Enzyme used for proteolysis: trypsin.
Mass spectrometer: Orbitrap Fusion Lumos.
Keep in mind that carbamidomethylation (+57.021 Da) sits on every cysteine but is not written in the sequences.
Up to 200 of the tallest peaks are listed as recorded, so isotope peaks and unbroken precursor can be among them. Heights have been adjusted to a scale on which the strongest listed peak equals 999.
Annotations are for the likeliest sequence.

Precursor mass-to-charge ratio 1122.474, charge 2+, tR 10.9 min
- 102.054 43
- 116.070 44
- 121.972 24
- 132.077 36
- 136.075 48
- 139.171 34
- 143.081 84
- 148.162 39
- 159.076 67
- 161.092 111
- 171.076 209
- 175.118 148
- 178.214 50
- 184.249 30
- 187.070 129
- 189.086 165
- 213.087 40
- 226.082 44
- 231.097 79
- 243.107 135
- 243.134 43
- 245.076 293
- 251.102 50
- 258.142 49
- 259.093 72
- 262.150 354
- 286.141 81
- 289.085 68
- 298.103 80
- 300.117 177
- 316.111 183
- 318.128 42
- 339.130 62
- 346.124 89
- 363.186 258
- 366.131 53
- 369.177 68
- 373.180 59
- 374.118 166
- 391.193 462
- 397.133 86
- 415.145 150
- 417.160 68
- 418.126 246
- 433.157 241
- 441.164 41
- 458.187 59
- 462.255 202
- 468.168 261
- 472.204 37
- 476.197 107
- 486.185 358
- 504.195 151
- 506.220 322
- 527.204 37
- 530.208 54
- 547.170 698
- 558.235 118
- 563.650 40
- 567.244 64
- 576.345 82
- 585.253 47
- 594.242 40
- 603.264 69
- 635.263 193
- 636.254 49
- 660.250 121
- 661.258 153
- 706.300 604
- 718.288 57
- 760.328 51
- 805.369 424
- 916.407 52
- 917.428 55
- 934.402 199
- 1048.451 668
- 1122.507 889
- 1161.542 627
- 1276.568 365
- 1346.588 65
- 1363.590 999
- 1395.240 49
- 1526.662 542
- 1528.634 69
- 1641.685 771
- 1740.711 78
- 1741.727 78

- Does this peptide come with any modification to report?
  No, none.

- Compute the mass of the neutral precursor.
  It comes to 2242.933 Da, via (m/z − 1.00728) × 2.

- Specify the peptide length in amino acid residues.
  It contains 20 residues.

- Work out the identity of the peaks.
  y1 +R (175.118); y2 +S (262.150); y3 +E (391.193); y4 +D (506.220); y5 +E (635.263); y6 +A (706.300); y7 +V (805.369); y8 +E (934.402); y9 +N (1048.451); y10 +I (1161.542); y11 +D (1276.568); y12 +S (1363.590); y13 +Y (1526.662); y14 +D (1641.685); b2 +ST (189.086); b3 +E (318.128); b4 +D (433.157); b5 +A (504.195); b6 +V (603.264); b7 +D (718.288); y3-H2O (373.180); y8-H2O (916.407); y12-NH3 (1346.588); b2-H2O (171.076); b3-H2O (300.117); b4-H2O (415.145); b5-H2O (486.185); b6-H2O (585.253); a2 (161.092); a5 (476.197); internal-DA-CO (159.076); internal-DA (187.070); internal-TE-H2O (213.087); internal-TE (231.097); internal-ED (245.076); internal-YS (251.102); internal-DAV (286.141); internal-EDA-H2O (298.103); internal-EDA (316.111); internal-TED (346.124); internal-DYS (366.131); internal-EDE (374.118); internal-TEDA (417.160); internal-DINE (472.204); Imm-E (102.054); Imm-Y (136.075)

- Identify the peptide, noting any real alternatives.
  #1 STEDAVDYSDINEVAEDESR, probability 0.99

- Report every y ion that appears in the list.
  y1, y2, y3, y4, y5, y6, y7, y8, y9, y10, y11, y12, y13 and y14.

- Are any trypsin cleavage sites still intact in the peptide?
  It has none.

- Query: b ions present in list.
  b2, b3, b4, b5, b6 and b7.